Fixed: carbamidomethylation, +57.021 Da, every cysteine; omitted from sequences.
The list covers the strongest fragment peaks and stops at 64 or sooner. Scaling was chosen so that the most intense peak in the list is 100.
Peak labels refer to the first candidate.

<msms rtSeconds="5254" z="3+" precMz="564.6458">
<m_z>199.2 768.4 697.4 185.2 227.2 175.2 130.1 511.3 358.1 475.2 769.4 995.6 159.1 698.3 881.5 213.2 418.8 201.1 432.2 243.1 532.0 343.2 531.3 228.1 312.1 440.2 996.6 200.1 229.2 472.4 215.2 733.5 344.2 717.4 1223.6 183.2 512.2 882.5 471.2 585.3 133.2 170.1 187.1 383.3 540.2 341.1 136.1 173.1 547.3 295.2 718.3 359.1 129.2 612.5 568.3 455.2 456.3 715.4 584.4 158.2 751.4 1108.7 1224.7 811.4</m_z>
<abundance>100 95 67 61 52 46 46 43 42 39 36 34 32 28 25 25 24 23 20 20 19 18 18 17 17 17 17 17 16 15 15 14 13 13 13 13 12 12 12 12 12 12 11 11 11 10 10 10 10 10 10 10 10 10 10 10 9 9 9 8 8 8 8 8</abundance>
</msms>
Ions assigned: immonium W = 159.1 | y1 = 175.2 | a2 = 199.2 | b2 = 227.2 | y2-NH3 = 295.2 | y2 = 312.1 | y3 = 440.2 | y4 = 511.3 | y4 isotope = 512.2 | b5 = 584.4 | y10^2 = 612.5 | y5 = 697.4 | y5 isotope = 698.3 | y12^2 = 733.5 | y6-NH3 = 751.4 | y6 = 768.4 | y6 isotope = 769.4 | b7 = 811.4 | y7 = 881.5 | y7 isotope = 882.5 | b9 or y8 = 995.6 | y9 = 1108.7 | y10 = 1223.6 | y10 isotope = 1224.7
Match: ILLEDLNIAWAQHR (high)
PTMs: none
Chemical formula: C77H122N22O21
Calculated mass: 1690.9155 Da
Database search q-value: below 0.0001
Precursor neutral mass: 1690.916 Da
Residues whose order the peaks leave open: L3-E4, L6-N7

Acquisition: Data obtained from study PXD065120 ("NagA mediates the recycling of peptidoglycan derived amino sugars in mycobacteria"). The sample comes from Mycolicibacterium smegmatis. Digested with trypsin. These spectra were measured on Orbitrap Fusion. Low-resolution MS/MS; allow 0.5 m/z on fragment masses.